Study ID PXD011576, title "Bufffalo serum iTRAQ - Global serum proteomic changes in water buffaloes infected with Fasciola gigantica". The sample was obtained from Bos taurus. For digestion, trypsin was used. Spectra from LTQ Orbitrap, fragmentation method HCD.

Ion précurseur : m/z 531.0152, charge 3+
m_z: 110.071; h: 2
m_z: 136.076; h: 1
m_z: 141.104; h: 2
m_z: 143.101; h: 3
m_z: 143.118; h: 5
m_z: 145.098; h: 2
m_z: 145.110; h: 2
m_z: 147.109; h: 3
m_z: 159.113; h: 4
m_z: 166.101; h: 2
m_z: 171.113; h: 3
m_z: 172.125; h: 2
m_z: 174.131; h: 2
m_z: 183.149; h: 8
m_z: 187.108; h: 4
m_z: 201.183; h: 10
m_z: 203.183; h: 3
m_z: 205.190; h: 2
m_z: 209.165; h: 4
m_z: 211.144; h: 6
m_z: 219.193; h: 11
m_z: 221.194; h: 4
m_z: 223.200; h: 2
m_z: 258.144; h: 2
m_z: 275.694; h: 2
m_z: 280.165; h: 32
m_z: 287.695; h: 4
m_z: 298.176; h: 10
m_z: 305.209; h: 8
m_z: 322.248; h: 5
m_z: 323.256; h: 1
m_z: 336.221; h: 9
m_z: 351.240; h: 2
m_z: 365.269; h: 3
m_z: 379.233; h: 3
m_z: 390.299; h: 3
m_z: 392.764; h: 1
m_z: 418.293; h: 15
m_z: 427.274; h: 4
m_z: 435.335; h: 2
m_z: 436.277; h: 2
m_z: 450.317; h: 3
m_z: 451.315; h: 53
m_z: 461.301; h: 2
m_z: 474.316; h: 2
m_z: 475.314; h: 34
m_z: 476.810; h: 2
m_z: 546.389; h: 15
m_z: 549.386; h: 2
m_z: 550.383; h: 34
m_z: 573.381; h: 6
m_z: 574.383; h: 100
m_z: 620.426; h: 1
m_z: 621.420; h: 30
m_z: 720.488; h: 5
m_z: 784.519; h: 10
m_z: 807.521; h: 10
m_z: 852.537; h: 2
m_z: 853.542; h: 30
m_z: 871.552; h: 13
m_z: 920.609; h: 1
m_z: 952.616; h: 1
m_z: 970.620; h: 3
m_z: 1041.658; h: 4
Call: [+304.2054]-IGVPLSVAVK[+304.2054], probability 99%
Mods: an iTRAQ 8-plex tag on the N-terminus and an iTRAQ 8-plex tag on K10 | Chemical formula: C60[13C]14H131N17[15N]2O18 | Error: -5.8 ppm | Bonds covered: 9 of 9 | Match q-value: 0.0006 | Observed mass: 1590.024 Da
Peak labels: {"internal VA-CO": 143.12, "internal SV-CO": 159.11, "internal VA": 171.11, "internal PL-CO": 183.15, "internal SV": 187.11, "internal PL": 211.14, "internal SVA": 258.14, "y2^2": 275.69, "internal PLS-H2O": 280.17, "internal PLS": 298.18, "whole tag": 305.21, "a1": 390.30, "b1": 418.29, "y1": 451.32, "b2": 475.31, "a3": 546.39, "y2": 550.38, "b3": 574.38, "y3": 621.42, "y4": 720.49, "b5": 784.52, "y5": 807.52, "b6-H2O": 853.54, "b6": 871.55, "y6": 920.61, "b7-H2O": 952.62, "b7": 970.62, "b8": 1041.66}